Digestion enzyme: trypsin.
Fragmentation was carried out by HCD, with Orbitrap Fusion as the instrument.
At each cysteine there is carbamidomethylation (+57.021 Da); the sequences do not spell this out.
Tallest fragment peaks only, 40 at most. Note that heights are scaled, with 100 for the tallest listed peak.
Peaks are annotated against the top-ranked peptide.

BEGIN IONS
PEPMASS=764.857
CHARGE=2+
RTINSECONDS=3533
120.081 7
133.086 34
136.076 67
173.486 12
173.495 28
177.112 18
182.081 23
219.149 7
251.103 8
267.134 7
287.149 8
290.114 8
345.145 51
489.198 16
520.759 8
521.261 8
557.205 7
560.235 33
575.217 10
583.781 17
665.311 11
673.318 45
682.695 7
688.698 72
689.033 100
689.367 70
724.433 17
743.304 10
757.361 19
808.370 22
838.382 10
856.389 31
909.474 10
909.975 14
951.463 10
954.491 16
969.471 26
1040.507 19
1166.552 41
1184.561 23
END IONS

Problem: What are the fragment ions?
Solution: 136.076 = immonium Y, 182.081 = y(1), 251.103 = internal-SY, 345.145 = y(2), 489.198 = y(4), 557.205 = b(4)-H2O, 560.235 = y(5), 575.217 = b(4), 673.318 = y(6), 743.304 = b(6), 838.382 = b(7)-H2O, 856.389 = b(7), 951.463 = b(8)-H2O, 954.491 = y(9), 969.471 = b(8), 1040.507 = b(9), 1166.552 = b(11)-H2O, 1184.561 = b(11)

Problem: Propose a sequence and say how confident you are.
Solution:
1. YYTM[+15.9949]PALLAGSYY: 0.99

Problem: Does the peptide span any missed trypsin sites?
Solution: No.